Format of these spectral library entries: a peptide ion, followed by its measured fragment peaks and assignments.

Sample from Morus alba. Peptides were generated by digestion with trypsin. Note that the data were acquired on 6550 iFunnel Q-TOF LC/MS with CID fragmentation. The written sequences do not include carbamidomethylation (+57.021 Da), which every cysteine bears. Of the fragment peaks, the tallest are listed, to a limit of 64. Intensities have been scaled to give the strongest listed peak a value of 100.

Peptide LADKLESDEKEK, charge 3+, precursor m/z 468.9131
69.070/13
84.082/20
85.933/6
86.096/100 immonium L/I
87.101/21 immonium L/I iso1
89.059/8
101.074/12
110.070/6
128.141/4
129.101/5 y1-H2O+
130.086/4 y1-NH3+
140.066/13
141.100/18
147.114/15 y1+
157.104/9
157.134/34 a2+
185.126/65 b2+
186.081/5
233.999/9
251.141/6
308.030/7
315.166/14 internal-ADK
329.165/7
361.931/6
373.412/5
375.187/8
397.179/7
404.251/10 y3+
407.360/17
411.616/8
437.175/6
451.364/4
462.905/15 precursor-H2O+++
533.282/11
543.276/5
553.287/11 y9++
553.792/17
554.094/5
561.877/7
571.226/7
575.133/17
602.293/13 y10-NH3++
606.051/8
610.808/43 y10++
616.341/10
629.817/12 b11++
637.822/4 y11-NH3++
638.822/24
646.317/54 y11++
646.828/23
648.320/8 y5+
670.376/5 b6+
673.541/5
687.383/14
688.314/7
722.389/13
722.423/7
735.326/5
751.379/8
845.295/4
912.120/7
977.469/4 y8+
978.910/5
1074.474/13
Confidence in the match: secure

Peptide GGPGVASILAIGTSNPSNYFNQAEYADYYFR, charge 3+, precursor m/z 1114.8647
70.064/82 immonium P
86.094/36 immonium L/I
136.074/30 immonium Y
175.117/44 y1+
279.100/26
299.129/23
322.190/36 y2+
340.155/24
340.192/24
368.193/42 b5+
411.233/40 a6+
414.273/24
439.228/48 b6+
442.159/23 internal-DYY
485.248/73 y3+
526.260/78 b7+
548.331/22
552.302/36
611.348/33
621.331/70 b8-H2O+
621.809/26
641.326/22
648.313/34 y4+
655.291/25
663.374/37
734.422/39 b9-H2O+
752.430/36 b9+
763.337/86 y5+
765.369/23
788.379/24
796.377/24
805.455/32 b10-H2O+
822.350/24
823.478/96 b10+
833.965/32
834.374/76 y6+
870.428/22
879.523/33
908.571/24
918.536/34 b11-H2O+
936.547/72 b11+
968.445/25
975.920/27 y15++
997.446/100 y7+
1024.445/100 y16++
1025.432/57
1026.635/24
1065.023/26
1086.519/26
1089.260/31
1090.559/24
1094.613/25 b13+
1103.512/25
1124.967/37 y18++
1126.481/60 y8+
1179.510/27 y9-H2O+
1191.616/25
1196.018/22
1197.511/55 y9+
1204.017/79 y20++
1260.564/27 y21++
1277.700/29 b15-H2O+
1410.593/32
1439.627/52 y11+
Confidence in the match: secure

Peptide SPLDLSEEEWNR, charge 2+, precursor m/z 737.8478
70.063/14 immonium P
72.057/30
86.096/100 immonium L/I
129.102/22
140.064/66
157.096/20 a2+
159.091/24 immonium W
179.081/28
185.090/32 b2+
186.084/14
203.118/27
205.985/19
229.121/30
238.080/16
298.178/27 b3+
316.143/14
344.608/20
366.371/17
378.161/16
395.154/19
404.263/24
414.205/22
467.215/24
475.233/28 y3+
508.269/27 b5-H2O+
561.349/19
581.845/16
601.268/18
604.283/31 y4+
616.282/17
641.122/19
642.484/14
644.214/16
651.441/33
665.634/25
671.287/17
673.817/18
685.251/19
692.231/20
694.323/27 y11++
698.716/18
705.627/21
705.876/14
706.189/13
709.044/19
715.834/17
729.334/24 precursor-NH3++
732.044/15
800.908/16
821.743/20
851.201/22
862.363/24 y6+
872.409/19
949.400/35 y7+
978.538/17
999.478/15
999.999/30
1000.435/16 b9+
1062.486/17 y8+
1063.467/16
1177.500/18 y9+
1178.499/21 y9+ iso1
1179.505/22 y9+ iso2
1187.989/15
Confidence in the match: secure

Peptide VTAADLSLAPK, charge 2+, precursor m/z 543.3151
72.080/93 immonium V
84.082/8 immonium K-NH3
86.096/19 immonium L/I
115.085/9
128.106/47
141.105/11
145.095/13
173.095/8
173.128/37 a2+
183.111/29 b2-H2O+
200.135/11
201.122/100 b2+
211.104/14
215.139/7
226.160/10
228.130/18
243.129/8
244.166/37 y2+
254.149/34 b3-H2O+
270.207/7
272.158/29 b3+
282.179/11 internal-LAP
295.101/9
296.171/10
315.200/26 y3+
337.188/11
338.184/10
353.182/8
369.203/9
379.707/10
395.169/11
416.214/8
423.633/7
428.291/8 y4+
429.243/7
439.210/8
458.669/13
493.788/15 y10++
494.264/7
500.233/9
511.239/11
515.305/21
517.287/8
520.984/13
523.253/9
523.294/12
528.681/8
541.258/9
553.294/10 b6-H2O+
597.896/13
600.327/10
625.586/8
629.381/15
631.221/8
683.317/9
713.836/7
743.419/10 y7+
744.421/11
758.411/11
814.469/24 y8+
857.474/15
858.464/9
885.503/71 y9+
986.551/18 y10+
Confidence in the match: secure